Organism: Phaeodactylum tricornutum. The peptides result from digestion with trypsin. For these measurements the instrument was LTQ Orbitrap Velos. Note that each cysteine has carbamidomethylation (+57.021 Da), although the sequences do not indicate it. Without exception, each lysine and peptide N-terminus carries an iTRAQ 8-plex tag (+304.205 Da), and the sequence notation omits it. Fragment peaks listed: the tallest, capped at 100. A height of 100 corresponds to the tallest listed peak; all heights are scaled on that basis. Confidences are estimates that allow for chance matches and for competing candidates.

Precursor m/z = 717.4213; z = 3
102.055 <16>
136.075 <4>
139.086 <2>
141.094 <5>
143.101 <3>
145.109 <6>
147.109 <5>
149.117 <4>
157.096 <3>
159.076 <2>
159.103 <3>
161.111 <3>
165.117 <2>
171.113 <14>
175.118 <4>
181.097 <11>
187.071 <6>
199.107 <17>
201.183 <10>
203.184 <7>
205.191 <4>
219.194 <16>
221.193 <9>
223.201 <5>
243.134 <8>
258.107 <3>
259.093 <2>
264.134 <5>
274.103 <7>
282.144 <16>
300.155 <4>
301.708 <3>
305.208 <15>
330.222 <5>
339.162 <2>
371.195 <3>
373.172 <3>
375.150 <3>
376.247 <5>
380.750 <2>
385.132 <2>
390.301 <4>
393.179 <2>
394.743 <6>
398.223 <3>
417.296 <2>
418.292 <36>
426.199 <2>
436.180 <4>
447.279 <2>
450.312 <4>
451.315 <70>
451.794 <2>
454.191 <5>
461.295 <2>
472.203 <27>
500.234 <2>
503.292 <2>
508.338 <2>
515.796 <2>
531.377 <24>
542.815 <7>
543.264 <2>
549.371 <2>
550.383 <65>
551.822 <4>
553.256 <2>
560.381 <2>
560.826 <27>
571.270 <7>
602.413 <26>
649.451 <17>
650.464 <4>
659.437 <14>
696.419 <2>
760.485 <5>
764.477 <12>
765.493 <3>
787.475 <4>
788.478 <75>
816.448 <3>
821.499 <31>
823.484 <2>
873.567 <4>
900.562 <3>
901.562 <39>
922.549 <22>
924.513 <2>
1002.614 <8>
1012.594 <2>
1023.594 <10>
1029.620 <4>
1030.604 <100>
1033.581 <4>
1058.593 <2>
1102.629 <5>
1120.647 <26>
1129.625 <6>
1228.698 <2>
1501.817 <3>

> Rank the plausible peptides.
ILAGELEPTTGDVVK - confident

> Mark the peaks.
- y1, 451.315
- y2, 550.383
- y3, 649.451
- y4, 764.477
- y5, 821.499
- y6, 922.549
- y7, 1023.594
- y8, 1120.647
- y8^2, 560.826
- b1, 418.292
- b2, 531.377
- b3, 602.413
- b4, 659.437
- b5, 788.478
- b6, 901.562
- b7, 1030.604
- b9, 1228.698
- y7-H2O^2, 503.292
- y8-H2O, 1102.629
- y8-H2O^2, 551.822
- b7-H2O, 1012.594
- a1, 390.301
- a5, 760.485
- a6, 873.567
- a7, 1002.614
- TG internal, 159.076
- PT-CO internal, 171.113
- PT-H2O internal, 181.097
- GE internal, 187.071
- PT internal, 199.107
- EL internal, 243.134
- AGE internal, 258.107
- TGD internal, 274.103
- GEL-H2O internal, 282.144
- GEL internal, 300.155
- TGDV internal, 373.172
- TTGD internal, 375.150
- PTTGD internal, 472.203
- PTTGDV internal, 571.270
- imm(E), 102.055